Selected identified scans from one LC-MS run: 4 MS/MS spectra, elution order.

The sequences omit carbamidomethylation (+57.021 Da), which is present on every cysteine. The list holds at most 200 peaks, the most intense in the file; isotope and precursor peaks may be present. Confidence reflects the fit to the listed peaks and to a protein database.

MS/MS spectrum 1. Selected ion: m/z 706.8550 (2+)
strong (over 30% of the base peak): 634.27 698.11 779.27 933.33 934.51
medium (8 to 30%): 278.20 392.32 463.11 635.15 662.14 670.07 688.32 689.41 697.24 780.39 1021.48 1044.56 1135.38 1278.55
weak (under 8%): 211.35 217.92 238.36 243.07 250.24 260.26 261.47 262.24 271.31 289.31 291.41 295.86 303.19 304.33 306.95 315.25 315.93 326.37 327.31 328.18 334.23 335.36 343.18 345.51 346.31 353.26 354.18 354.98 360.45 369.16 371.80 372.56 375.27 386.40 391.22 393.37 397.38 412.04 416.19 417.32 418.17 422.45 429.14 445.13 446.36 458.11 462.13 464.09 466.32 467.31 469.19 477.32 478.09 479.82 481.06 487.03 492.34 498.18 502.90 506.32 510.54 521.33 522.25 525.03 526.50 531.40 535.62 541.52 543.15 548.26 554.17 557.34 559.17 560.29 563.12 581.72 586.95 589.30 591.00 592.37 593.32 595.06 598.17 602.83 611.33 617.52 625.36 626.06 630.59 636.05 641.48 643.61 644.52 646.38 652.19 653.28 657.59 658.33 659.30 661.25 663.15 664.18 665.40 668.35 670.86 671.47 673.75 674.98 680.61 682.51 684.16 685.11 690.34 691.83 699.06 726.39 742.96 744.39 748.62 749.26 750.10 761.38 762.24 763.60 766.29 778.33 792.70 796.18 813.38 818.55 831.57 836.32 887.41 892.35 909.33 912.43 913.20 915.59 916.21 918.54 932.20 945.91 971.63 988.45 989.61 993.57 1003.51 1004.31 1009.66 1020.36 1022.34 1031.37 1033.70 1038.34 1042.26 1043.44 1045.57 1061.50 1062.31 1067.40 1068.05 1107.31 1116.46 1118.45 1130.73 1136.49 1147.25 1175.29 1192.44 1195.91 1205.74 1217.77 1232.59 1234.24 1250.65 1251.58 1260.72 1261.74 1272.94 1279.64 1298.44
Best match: K(+6)GCQPSDIENPR(+6) - 99%
Modified residues: a heavy SILAC label on K1 and a heavy SILAC label on R12; Chemical formula: C44[13C]12H93N19O21S; Order taken from the database: G2-C3, P11-R12
Identified fragments:
933.33 → y8
634.27 → y5
698.11 → precursor-18^2+
934.51 → y8 isotope
779.27 → b7
635.15 → y5 isotope
1278.55 → y11
463.11 → b4-17
392.32 → y3
1135.38 → b10
1044.56 → y9-17
780.39 → b7 isotope
278.20 → y2
1021.48 → b9
1043.44 → y9-18
1279.64 → y11 isotope
749.26 → y6
1118.45 → b10-17
836.32 → y7
521.33 → y4
1022.34 → b9 isotope
1136.49 → b10 isotope
664.18 → b6
762.24 → b7-17
1004.31 → b9-17
761.38 → b7-18
1045.57 → y9-17 isotope
334.23 → b3-18
1061.50 → y9
646.38 → b6-18
1062.31 → y9 isotope
464.09 → b4-17 isotope
750.10 → y6 isotope
393.37 → y3 isotope

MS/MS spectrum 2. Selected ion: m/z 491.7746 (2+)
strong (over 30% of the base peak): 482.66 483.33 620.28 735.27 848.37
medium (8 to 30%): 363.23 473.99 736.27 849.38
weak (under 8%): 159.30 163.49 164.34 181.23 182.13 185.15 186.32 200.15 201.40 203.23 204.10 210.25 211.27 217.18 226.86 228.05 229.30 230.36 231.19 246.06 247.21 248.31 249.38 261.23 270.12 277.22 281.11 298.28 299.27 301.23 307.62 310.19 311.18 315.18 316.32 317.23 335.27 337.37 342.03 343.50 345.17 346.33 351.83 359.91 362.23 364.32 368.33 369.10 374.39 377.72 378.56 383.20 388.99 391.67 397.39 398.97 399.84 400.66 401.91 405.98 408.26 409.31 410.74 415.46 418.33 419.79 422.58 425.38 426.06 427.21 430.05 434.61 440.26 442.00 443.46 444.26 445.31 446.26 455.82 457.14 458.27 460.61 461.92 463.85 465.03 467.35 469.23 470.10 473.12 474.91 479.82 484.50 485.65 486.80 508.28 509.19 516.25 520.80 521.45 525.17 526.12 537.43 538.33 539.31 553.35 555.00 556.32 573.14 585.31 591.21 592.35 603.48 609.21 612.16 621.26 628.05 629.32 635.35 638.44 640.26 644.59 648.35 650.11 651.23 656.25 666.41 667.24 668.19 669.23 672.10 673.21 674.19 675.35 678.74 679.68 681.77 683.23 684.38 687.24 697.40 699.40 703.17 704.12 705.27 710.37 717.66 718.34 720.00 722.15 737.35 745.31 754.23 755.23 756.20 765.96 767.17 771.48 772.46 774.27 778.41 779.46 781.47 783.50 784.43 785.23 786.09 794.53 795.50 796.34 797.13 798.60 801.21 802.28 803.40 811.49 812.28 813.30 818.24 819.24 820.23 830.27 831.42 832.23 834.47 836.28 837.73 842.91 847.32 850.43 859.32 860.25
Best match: K(+6)IDYFER(+6) - 99%
Modified residues: a heavy SILAC label on K1 and a heavy SILAC label on R7; Chemical formula: C33[13C]12H67N11O13; Order taken from the database: F5-E6
Identified fragments:
735.27 → y5
482.66 → precursor-18^2+
848.37 → y6
620.28 → y4
736.27 → y5 isotope
849.38 → y6 isotope
363.23 → b3
457.14 → y3
621.26 → y4 isotope
802.28 → b6
181.23 → y1
231.19 → b2-17
345.17 → b3-18
803.40 → b6 isotope
248.31 → b2
364.32 → b3 isotope
458.27 → y3 isotope

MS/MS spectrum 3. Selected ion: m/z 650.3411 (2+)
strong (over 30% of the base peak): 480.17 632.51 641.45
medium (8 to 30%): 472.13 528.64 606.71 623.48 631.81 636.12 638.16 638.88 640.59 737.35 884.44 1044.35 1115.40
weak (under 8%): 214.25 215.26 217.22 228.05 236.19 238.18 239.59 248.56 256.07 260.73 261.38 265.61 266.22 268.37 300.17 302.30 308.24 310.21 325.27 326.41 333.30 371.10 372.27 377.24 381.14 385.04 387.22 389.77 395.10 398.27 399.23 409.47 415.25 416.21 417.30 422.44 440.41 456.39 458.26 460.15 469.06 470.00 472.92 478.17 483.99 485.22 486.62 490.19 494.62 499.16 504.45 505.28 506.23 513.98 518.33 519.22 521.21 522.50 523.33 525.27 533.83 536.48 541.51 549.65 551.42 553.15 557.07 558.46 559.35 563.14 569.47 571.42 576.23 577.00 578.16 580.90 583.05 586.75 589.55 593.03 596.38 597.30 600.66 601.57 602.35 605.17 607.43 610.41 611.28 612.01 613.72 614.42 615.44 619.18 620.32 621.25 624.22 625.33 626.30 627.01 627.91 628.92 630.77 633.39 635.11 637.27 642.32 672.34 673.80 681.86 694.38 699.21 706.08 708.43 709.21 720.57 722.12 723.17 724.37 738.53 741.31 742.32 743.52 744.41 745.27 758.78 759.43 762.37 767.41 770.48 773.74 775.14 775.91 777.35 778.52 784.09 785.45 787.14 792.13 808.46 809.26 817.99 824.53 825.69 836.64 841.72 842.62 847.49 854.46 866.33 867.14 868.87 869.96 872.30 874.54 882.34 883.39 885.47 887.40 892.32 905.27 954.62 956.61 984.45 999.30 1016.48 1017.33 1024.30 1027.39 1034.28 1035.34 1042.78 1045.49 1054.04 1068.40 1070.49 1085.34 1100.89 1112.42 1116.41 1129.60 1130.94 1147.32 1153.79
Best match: SPACFTLQELK(+6) - 99%
Modified residues: a heavy SILAC label on K11; Chemical formula: C51[13C]6H92N14O18S; Order taken from the database: none
Identified fragments:
641.45 → precursor-18^2+
884.44 → y7
1044.35 → y8
606.71 → y10^2+
737.35 → y6
1115.40 → y9
636.12 → y5
1034.28 → b9
885.47 → y7 isotope
1045.49 → y8 isotope
1147.32 → b10
256.07 → b3
1116.41 → y9 isotope
905.27 → b8
563.14 → b5
395.10 → y3
777.35 → b7
738.53 → y6 isotope
1035.34 → b9 isotope

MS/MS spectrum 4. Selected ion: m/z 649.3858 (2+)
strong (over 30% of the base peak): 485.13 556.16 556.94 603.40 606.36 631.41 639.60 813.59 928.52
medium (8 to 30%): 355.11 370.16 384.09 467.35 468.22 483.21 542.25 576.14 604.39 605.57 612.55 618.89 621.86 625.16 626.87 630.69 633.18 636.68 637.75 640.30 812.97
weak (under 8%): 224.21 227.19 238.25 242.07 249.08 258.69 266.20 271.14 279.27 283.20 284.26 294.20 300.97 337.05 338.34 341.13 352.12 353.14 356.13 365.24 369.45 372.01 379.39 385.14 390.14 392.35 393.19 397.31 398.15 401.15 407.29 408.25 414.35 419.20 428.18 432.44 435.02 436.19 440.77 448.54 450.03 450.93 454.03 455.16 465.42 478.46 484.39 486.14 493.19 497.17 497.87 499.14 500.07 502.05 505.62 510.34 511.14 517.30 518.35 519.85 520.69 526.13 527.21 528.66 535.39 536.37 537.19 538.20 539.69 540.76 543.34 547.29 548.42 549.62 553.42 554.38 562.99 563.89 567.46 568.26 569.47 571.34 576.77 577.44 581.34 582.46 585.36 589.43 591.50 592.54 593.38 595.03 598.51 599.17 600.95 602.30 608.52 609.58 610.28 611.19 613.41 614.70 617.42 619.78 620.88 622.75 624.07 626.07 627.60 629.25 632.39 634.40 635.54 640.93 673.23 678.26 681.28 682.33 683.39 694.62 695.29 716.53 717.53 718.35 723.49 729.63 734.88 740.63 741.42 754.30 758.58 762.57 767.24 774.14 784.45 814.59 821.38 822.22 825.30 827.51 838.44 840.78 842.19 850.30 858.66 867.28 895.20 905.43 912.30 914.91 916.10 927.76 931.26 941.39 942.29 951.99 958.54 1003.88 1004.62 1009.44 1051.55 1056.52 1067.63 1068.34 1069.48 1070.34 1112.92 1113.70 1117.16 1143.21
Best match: SPGQDPIPIVLR(+6) - 99%
Modified residues: a heavy SILAC label on R12; Chemical formula: C52[13C]6H98N16O17; Order taken from the database: P8-I9, L11-R12
Identified fragments:
813.59 → y7
928.52 → y8
603.40 → y5
485.13 → b5
606.36 → y11^2+
468.22 → b5-17
640.30 → precursor-18^2+
604.39 → y5 isotope
370.16 → b4
695.29 → b7
393.19 → y3
242.07 → b3
1113.70 → y10
814.59 → y7 isotope
716.53 → y6
905.43 → b9
353.14 → b4-17
294.20 → y2
352.12 → b4-18
486.14 → b5 isotope

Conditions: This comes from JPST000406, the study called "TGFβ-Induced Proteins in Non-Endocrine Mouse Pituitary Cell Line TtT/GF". Origin (species): Mus musculus. Sample conditions: strain: TtT/GF; material: cultured cells; silac mix: vehicle (light) and SB431542 TGFβ receptor I inhibitor (heavy); fraction: fraction 11. Enzyme: trypsin. Which instrument? LTQ Orbitrap. Fragments were measured at unit resolution, so match them within 0.5 m/z.